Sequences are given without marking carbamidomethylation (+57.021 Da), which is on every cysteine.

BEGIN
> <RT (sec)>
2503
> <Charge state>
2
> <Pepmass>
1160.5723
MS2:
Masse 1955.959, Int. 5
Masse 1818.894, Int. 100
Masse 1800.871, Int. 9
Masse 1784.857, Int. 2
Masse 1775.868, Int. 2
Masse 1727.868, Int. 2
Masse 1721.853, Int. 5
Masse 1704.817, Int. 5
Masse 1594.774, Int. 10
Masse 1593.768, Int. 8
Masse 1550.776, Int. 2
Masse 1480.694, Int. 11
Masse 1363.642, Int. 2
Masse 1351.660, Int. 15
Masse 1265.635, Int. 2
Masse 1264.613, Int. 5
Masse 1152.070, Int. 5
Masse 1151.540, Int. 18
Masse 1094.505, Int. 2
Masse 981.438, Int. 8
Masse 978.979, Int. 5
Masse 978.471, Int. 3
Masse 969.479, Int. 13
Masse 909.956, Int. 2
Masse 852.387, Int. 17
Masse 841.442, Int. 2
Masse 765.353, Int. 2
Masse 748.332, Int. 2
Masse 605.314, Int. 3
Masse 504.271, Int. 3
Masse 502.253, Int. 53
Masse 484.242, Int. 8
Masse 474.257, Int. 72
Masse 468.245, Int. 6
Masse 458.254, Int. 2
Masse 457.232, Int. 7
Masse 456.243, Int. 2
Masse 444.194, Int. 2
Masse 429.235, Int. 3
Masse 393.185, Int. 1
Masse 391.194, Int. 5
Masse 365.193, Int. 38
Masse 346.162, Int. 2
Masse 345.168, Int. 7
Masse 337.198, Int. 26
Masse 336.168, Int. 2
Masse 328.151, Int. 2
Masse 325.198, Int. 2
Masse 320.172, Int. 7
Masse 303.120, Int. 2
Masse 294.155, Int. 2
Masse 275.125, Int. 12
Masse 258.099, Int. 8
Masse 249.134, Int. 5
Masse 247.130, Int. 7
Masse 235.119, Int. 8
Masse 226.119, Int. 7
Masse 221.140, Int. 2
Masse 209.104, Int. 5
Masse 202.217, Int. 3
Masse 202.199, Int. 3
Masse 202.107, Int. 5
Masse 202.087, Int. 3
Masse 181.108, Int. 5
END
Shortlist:
#1 GVAHHPQLESLGLESCTISER (confidence 99%)
PTMs: only the fixed ones | Molecular formula: C97H158N30O34S | Calculated monoisotopic mass: 2319.1277 Da | Intensity explained: 86% | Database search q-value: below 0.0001
Peak labels:
| m/z | ion |
|---|---|
| 1818.894 | y16 |
| 474.257 | a5 |
| 502.253 | b5 |
| 365.193 | b4 |
| 337.198 | a4 |
| 1151.540 | y10 |
| 852.387 | y7 |
| 1351.660 | y12 |
| 969.479 | b9 |
| 275.125 | int HH |
| 1480.694 | y13 |
| 1594.774 | y14+i |
| 1800.871 | y16-H2O |
| 1593.768 | y14 |
| 484.242 | b5-H2O |
| 235.119 | int HP |
| 981.438 | y8 |
| 247.130 | int HH-CO |
| 226.119 | int PQ |
| 468.245 | int PQLE |
| 181.108 | int AH-CO |
| 209.104 | int AH |
| 391.194 | y3 |
| 1721.853 | y15 |
| 1152.070 | p-NH3(2+) |
| 1955.959 | y17 |
| 978.979 | y17(2+)+i |
| 1704.817 | y15-NH3 |
| 1264.613 | y11 |
| 605.314 | y5 |
| 978.471 | y17(2+) |
| 504.271 | y4 |
| 346.162 | int AHH |
| 909.956 | y16(2+) |
| 1094.505 | y9 |
| 765.353 | y6 |
| 748.332 | y6-NH3 |

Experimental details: Taxonomy: Leishmania mexicana MHOM/GT/2001/U1103. Conditions of this sample: strain: MHOM/GT/2001/U1103 Cas9 T7; material: flagellar skeletons (axonemes) of promastigotes; genotype: parental (Cas9 T7); extract: detergent- and salt-insoluble flagellar skeleton fraction. Protease used: trypsin. Fragmentation was carried out by HCD, with Q Exactive as the instrument.